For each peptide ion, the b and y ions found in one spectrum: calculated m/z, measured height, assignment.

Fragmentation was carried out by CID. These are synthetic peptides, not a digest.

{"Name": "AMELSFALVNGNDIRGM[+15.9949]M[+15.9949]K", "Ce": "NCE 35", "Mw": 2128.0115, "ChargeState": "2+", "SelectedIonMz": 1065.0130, "peak_list": [[332.127, 30, "b3"], [441.184, 50, "y3"], [445.212, 80, "b4"], [498.205, 160, "y4"], [532.244, 100, "b5"], [633.800, 140, "y11 2+"], [654.306, 140, "y5"], [725.861, 180, "y13 2+"], [750.349, 220, "b7"], [767.390, 849, "y6"], [799.395, 40, "y14 2+"], [842.911, 300, "y15 2+"], [844.925, 190, "b16 2+"], [863.433, 170, "b8"], [882.417, 110, "y7"], [899.453, 250, "y16 2+"], [918.443, 40, "b17 2+"], [962.502, 460, "b9"], [991.960, 470, "b18 2+"], [996.460, 150, "y8"], [1029.495, 50, "y18 2+"], [1053.482, 360, "y9"], [1076.544, 100, "b10"], [1133.566, 170, "b11"], [1167.525, 999, "y10"], [1247.609, 70, "b12"], [1266.593, 509, "y11"], [1362.636, 210, "b13"], [1379.677, 390, "y12"], [1450.714, 120, "y13"], [1597.782, 40, "y14"], [1631.821, 170, "b15"], [1835.878, 40, "b17"]]}

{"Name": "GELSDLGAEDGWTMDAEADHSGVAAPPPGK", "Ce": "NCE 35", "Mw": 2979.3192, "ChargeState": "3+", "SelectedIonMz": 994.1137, "peak_list": [[398.240, 10, "y4"], [495.293, 110, "y5"], [502.214, 20, "b5"], [566.330, 20, "y6"], [602.309, 10, "y13 2+"], [615.298, 70, "b6"], [672.320, 30, "b7"], [702.349, 20, "y15 2+"], [743.357, 40, "b8"], [759.863, 20, "y16 2+"], [825.383, 40, "y17 2+"], [872.400, 40, "b9"], [875.907, 140, "y18 2+"], [880.489, 20, "y10"], [968.947, 70, "y19 2+"], [997.457, 20, "y20 2+"], [1017.548, 20, "y11"], [1044.448, 10, "b11"], [1054.971, 220, "y21 2+"], [1119.492, 320, "y22 2+"], [1155.011, 270, "y23 2+"], [1172.487, 10, "b23 2+"], [1183.521, 999, "y24 2+"], [1208.006, 20, "b24 2+"], [1230.527, 30, "b12"], [1240.063, 250, "y25 2+"], [1243.524, 80, "b25 2+"], [1297.577, 150, "y26 2+"], [1331.575, 20, "b13"], [1332.654, 20, "y14"], [1341.093, 180, "y27 2+"], [1403.691, 10, "y15"]]}

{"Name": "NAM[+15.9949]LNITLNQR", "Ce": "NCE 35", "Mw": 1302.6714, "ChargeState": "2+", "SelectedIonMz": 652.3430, "peak_list": [[303.178, 120, "y2"], [316.180, 40, "y5 2+"], [333.123, 220, "b3"], [417.220, 649, "y3"], [446.207, 160, "b4"], [530.305, 290, "y4"], [560.250, 480, "b5"], [595.322, 100, "y10 2+"], [631.352, 999, "y5"], [673.334, 410, "b6"], [744.436, 310, "y6"], [774.381, 120, "b7"], [858.479, 460, "y7"], [887.466, 220, "b8"], [971.563, 350, "y8"], [1001.508, 90, "b9"], [1118.599, 60, "y9"], [1129.567, 60, "b10"]]}

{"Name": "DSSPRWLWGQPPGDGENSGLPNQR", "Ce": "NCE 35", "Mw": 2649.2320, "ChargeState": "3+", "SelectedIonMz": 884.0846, "peak_list": [[514.273, 260, "y4"], [543.252, 20, "b5"], [593.776, 10, "y11 2+"], [607.291, 50, "b10 2+"], [622.287, 10, "y12 2+"], [627.357, 20, "y5"], [655.817, 30, "b11 2+"], [670.813, 20, "y13 2+"], [684.379, 60, "y6"], [704.344, 20, "b12 2+"], [719.339, 999, "y14 2+"], [729.331, 20, "b6"], [732.855, 30, "b13 2+"], [771.411, 70, "y7"], [783.369, 30, "y15 2+"], [790.368, 30, "b14 2+"], [811.880, 110, "y16 2+"], [818.879, 30, "b15 2+"], [842.416, 130, "b7"], [904.919, 60, "y17 2+"], [940.422, 40, "b17 2+"], [961.461, 20, "y18 2+"], [983.938, 40, "b18 2+"], [1012.448, 50, "b19 2+"], [1014.496, 30, "y9"], [1028.495, 120, "b8"], [1054.501, 50, "y19 2+"], [1068.990, 440, "b20 2+"], [1071.518, 60, "y10"], [1085.516, 30, "b9"], [1117.517, 20, "b21 2+"], [1132.551, 10, "y20 2+"], [1181.078, 20, "y21 2+"], [1186.545, 20, "y11"], [1213.575, 589, "b10"], [1224.594, 10, "y22 2+"], [1238.568, 40, "b23 2+"], [1243.566, 10, "y12"], [1268.110, 20, "y23 2+"], [1340.619, 40, "y13"], [1437.672, 90, "y14"]]}

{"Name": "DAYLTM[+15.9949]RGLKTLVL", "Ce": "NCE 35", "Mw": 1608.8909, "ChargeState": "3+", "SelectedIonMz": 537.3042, "peak_list": [[187.071, 20, "b2"], [350.135, 50, "b3"], [434.205, 10, "b7 2+"], [450.305, 10, "y8 2+"], [463.219, 50, "b4"], [519.258, 150, "b9 2+"], [523.823, 20, "y9 2+"], [574.347, 150, "y10 2+"], [630.889, 150, "y11 2+"], [633.829, 20, "b11 2+"], [686.481, 10, "y6"], [690.371, 160, "b12 2+"], [711.302, 20, "b6"], [712.421, 440, "y12 2+"], [739.905, 999, "b13 2+"], [1037.508, 90, "b9"]]}

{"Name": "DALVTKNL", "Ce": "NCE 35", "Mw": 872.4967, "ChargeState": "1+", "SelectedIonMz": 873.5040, "peak_list": [[300.155, 380, "b3"], [374.240, 230, "y3"], [399.224, 400, "b4"], [475.287, 649, "y4"], [500.271, 619, "b5"], [574.356, 230, "y5"], [628.366, 200, "b6"], [687.440, 220, "y6"], [742.409, 999, "b7"], [758.477, 440, "y7"]]}

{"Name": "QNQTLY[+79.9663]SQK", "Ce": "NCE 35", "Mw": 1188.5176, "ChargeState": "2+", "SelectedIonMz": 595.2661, "peak_list": [[243.109, 60, "b2"], [275.171, 30, "y2"], [303.120, 40, "y4 2+"], [359.662, 10, "y5 2+"], [362.203, 310, "y3"], [371.167, 50, "b3"], [410.186, 40, "y6 2+"], [472.215, 40, "b4"], [474.215, 90, "y7 2+"], [531.237, 180, "y8 2+"], [605.233, 999, "y4"], [718.317, 420, "y5"], [819.365, 509, "y6"], [828.329, 50, "b6"], [915.361, 20, "b7"], [947.423, 70, "y7"], [1043.419, 70, "b8"], [1061.466, 50, "y8"]]}

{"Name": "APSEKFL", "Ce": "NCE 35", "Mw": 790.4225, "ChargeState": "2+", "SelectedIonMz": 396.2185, "peak_list": [[132.102, 20, "y1"], [169.097, 160, "b2"], [279.170, 30, "y2"], [312.174, 70, "y5 2+"], [330.671, 20, "b6 2+"], [360.700, 999, "y6 2+"], [385.172, 20, "b4"], [407.265, 30, "y3"], [513.267, 30, "b5"], [536.308, 20, "y4"], [623.340, 340, "y5"], [660.335, 50, "b6"], [720.393, 30, "y6"]]}

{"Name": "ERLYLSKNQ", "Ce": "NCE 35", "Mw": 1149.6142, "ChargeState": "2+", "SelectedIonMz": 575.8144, "peak_list": [[261.119, 180, "y2"], [286.151, 50, "b2"], [295.169, 10, "y5 2+"], [338.195, 30, "b5 2+"], [381.711, 50, "b6 2+"], [389.214, 100, "y3"], [399.235, 50, "b3"], [433.243, 20, "y7 2+"], [445.758, 120, "b7 2+"], [476.246, 190, "y4"], [502.780, 999, "b8 2+"], [511.293, 709, "y8 2+"], [562.298, 200, "b4"], [589.330, 50, "y5"], [675.382, 430, "b5"], [752.394, 40, "y6"], [762.414, 619, "b6"], [865.478, 70, "y7"], [890.509, 809, "b7"], [1004.552, 549, "b8"], [1021.579, 30, "y8"]]}

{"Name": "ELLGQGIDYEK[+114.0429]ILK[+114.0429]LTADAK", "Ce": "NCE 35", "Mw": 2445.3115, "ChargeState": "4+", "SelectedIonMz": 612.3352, "peak_list": [[218.150, 20, "y2"], [243.134, 10, "b2"], [356.218, 20, "b3"], [404.214, 20, "y4"], [430.745, 30, "y7 2+"], [487.287, 30, "y8 2+"], [505.262, 40, "y5"], [541.298, 40, "b5"], [543.830, 20, "y9 2+"], [579.312, 100, "y13 3+"], [598.320, 30, "b6"], [618.346, 30, "y6"], [636.014, 549, "y15 3+"], [664.898, 10, "y10 2+"], [678.700, 80, "y16 3+"], [697.708, 999, "y17 3+"], [729.420, 30, "y11 2+"], [735.402, 240, "y18 3+"], [737.383, 70, "b12 2+"], [743.730, 30, "b18 3+"], [793.925, 20, "b13 2+"], [810.951, 40, "y12 2+"], [860.484, 20, "y7"], [868.465, 40, "y13 2+"], [953.518, 20, "y15 2+"]]}

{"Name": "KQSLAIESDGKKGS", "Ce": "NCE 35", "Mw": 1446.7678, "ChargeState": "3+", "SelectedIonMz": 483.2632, "peak_list": [[238.645, 215, "y5 2+"], [257.161, 15, "b2"], [291.166, 46, "y3"], [296.158, 46, "y6 2+"], [339.674, 400, "y7 2+"], [385.724, 31, "b7 2+"], [404.196, 154, "y8 2+"], [419.261, 15, "y4"], [429.240, 46, "b8 2+"], [457.277, 31, "b4"], [460.738, 154, "y9 2+"], [476.283, 277, "y5"], [496.256, 92, "y10 2+"], [528.314, 246, "b5"], [552.798, 61, "y11 2+"], [579.312, 31, "b11 2+"], [591.310, 123, "y6"], [596.314, 307, "y12 2+"], [641.398, 230, "b6"], [643.359, 123, "b12 2+"], [660.344, 999, "y13 2+"], [671.870, 138, "b13 2+"], [678.342, 323, "y7"], [770.441, 154, "b7"], [807.384, 108, "y8"], [920.468, 31, "y9"], [972.500, 31, "b9"]]}

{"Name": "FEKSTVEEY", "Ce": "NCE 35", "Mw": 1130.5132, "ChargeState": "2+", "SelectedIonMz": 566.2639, "peak_list": [[182.081, 490, "y1"], [246.626, 150, "b4 2+"], [277.118, 290, "b2"], [311.124, 160, "y2"], [405.213, 100, "b3"], [411.206, 70, "b7 2+"], [440.166, 210, "y3"], [475.727, 839, "b8 2+"], [492.245, 70, "b4"], [539.235, 130, "y4"], [593.293, 80, "b5"], [640.282, 40, "y5"], [692.361, 649, "b6"], [727.314, 140, "y6"], [821.404, 799, "b7"], [855.409, 529, "y7"], [950.447, 999, "b8"], [984.452, 30, "y8"]]}

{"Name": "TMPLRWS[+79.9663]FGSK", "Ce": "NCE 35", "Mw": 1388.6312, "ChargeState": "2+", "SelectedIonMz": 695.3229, "peak_list": [[233.095, 20, "b2"], [234.145, 10, "y2"], [291.166, 40, "y3"], [303.120, 10, "y5 2+"], [330.148, 20, "b3"], [393.210, 10, "b6 2+"], [438.235, 130, "y4"], [443.232, 20, "b4"], [476.709, 10, "b7 2+"], [530.752, 999, "y8 2+"], [550.243, 30, "b8 2+"], [578.754, 30, "b9 2+"], [579.279, 599, "y9 2+"], [599.333, 140, "b5"], [605.233, 90, "y5"], [622.270, 70, "b10 2+"], [644.799, 50, "y10 2+"], [785.413, 80, "b6"], [791.312, 50, "y6"], [947.414, 30, "y7"], [952.411, 10, "b7"], [1060.498, 70, "y8"], [1099.479, 20, "b8"], [1157.550, 90, "y9"], [1243.533, 30, "b10"]]}

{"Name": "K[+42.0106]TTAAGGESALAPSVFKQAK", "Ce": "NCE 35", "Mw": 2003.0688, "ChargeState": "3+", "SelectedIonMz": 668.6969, "peak_list": [[272.160, 80, "b2"], [311.190, 20, "y5 2+"], [373.208, 50, "b3"], [379.688, 20, "b8 2+"], [423.204, 10, "b9 2+"], [444.245, 30, "b4"], [452.766, 70, "y8 2+"], [458.722, 20, "b10 2+"], [474.303, 10, "y4"], [488.285, 70, "y9 2+"], [515.282, 80, "b5"], [544.827, 20, "y10 2+"], [550.783, 20, "b12 2+"], [572.304, 20, "b6"], [580.345, 30, "y11 2+"], [599.309, 20, "b13 2+"], [621.372, 40, "y5"], [623.861, 40, "y12 2+"], [629.325, 20, "b7"], [642.825, 20, "b14 2+"], [688.383, 10, "y13 2+"], [716.893, 40, "y14 2+"], [720.440, 20, "y6"], [745.404, 390, "y15 2+"], [758.368, 30, "b8"], [780.923, 420, "y16 2+"], [807.472, 30, "y7"], [816.441, 270, "y17 2+"], [829.941, 20, "b17 2+"], [845.400, 20, "b9"], [866.965, 999, "y18 2+"], [904.525, 250, "y8"], [916.437, 60, "b10"], [917.489, 170, "y19 2+"], [929.489, 30, "b19 2+"], [975.562, 60, "y9"], [1029.521, 10, "b11"], [1088.646, 20, "y10"], [1100.558, 20, "b12"]]}